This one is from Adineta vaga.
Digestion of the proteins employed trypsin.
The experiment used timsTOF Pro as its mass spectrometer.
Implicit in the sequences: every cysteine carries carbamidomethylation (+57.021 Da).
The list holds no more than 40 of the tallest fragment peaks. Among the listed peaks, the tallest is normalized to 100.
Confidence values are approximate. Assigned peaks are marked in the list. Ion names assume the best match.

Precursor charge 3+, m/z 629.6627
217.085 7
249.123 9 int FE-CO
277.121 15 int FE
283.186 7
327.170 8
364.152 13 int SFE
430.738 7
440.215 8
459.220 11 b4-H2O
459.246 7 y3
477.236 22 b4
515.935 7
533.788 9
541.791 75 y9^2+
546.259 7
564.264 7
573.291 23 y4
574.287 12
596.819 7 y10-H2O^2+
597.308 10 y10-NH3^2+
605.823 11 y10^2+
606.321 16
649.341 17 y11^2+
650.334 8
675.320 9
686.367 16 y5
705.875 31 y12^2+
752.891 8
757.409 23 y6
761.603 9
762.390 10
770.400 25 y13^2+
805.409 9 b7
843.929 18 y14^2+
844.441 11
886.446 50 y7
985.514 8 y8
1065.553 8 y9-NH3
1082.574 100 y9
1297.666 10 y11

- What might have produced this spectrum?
  ISFELSQPVEAINHFR
P(correct): 0.99